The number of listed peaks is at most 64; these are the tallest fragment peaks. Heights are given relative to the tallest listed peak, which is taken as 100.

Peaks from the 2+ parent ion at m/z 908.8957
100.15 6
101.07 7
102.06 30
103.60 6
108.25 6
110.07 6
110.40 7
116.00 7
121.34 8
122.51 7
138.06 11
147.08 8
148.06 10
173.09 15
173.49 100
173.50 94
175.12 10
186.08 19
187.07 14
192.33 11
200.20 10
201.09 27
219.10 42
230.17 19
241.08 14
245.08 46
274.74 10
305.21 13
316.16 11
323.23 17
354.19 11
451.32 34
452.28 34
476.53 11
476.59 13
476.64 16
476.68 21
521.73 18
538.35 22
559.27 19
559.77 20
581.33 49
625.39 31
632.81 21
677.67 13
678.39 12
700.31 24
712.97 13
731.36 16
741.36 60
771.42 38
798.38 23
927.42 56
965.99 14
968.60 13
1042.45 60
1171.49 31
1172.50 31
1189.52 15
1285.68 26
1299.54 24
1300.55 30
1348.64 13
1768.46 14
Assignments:
148.06,y1
219.10,y2
452.28,b1
581.33,b2
741.36,b3
798.38,b4
927.42,b5
1042.45,b6
1171.49,b7
1299.54,b8
201.09,y2-H2O
101.07,imm. Q
102.06,imm. E
305.21,tag ion
1172.50,b7+i
1300.55,b8+i
Possible sequences:
- (+304.21)-FEC(+57.02)GEDEQVAEAE 0.99
Formula: C69[13C]7H114N16[15N]2O31S | Precursor mass error: -1.4 ppm | Backbone bonds with an ion: 10 of 12 | From protein: Elongation factor Ts, mitochondrial (Tsfm, Q9CZR8) | Location: 312-324 | Species: Mus musculus | Measured neutral mass: 1815.777 Da | Residues whose order the peaks leave open: V9-E11

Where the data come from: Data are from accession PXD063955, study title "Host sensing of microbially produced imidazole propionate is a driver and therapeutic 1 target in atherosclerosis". This sample is of Mus musculus origin. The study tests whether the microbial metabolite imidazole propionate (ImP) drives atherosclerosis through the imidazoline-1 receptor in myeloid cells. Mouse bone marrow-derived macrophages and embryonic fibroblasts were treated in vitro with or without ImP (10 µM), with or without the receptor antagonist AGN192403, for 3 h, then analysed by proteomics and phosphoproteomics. The peptides result from digestion with trypsin. Tandem mass spectra were obtained on Orbitrap Fusion by means of HCD fragmentation.